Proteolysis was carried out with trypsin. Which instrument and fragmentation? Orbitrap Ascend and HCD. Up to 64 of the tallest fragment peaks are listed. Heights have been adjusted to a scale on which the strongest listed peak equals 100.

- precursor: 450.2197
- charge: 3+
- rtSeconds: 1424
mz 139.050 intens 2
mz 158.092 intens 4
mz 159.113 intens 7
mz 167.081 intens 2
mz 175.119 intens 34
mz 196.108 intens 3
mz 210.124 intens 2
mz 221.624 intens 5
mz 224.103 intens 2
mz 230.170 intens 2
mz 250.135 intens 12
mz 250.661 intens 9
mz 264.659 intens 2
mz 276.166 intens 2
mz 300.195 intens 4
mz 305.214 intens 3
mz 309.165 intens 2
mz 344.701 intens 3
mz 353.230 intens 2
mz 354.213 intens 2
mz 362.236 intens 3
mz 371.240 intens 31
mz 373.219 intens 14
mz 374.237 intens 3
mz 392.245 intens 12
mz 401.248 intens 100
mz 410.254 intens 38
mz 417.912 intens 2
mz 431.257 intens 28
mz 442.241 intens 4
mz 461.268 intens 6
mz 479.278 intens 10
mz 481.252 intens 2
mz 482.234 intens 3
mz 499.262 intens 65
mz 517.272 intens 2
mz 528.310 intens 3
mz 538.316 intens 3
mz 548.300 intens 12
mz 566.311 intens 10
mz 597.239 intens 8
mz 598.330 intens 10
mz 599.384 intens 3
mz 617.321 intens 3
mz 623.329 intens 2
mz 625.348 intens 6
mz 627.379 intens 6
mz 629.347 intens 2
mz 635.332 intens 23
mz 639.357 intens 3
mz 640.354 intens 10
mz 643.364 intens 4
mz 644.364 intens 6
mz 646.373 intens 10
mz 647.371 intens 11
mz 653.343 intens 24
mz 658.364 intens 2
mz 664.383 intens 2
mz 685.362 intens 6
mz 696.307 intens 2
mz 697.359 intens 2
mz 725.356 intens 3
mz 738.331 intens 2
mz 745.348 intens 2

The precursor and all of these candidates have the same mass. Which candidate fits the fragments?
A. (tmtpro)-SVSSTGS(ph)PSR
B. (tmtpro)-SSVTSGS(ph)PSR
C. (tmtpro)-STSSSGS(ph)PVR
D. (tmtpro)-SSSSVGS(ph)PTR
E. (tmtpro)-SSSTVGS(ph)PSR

(tmtpro)-SSSSVGS(ph)PTR, option D.

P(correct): 0.99
Peak annotations:
m/z 175.119: y1
m/z 276.166: y2
m/z 373.219: y3
m/z 597.239: y5
m/z 696.307: y6
m/z 392.245: b1
m/z 479.278: b2
m/z 566.311: b3
m/z 653.343: b4
m/z 158.092: y1-NH3
m/z 442.241: y4-H3PO4
m/z 221.624: y4-H3PO4²⁺
m/z 499.262: y5-H3PO4
m/z 250.135: y5-H3PO4²⁺
m/z 598.330: y6-H3PO4
m/z 685.362: y7-H3PO4
m/z 461.268: b2-H2O
m/z 548.300: b3-H2O
m/z 635.332: b4-H2O
m/z 538.316: a3
m/z 625.348: a4
m/z 305.214: tag ion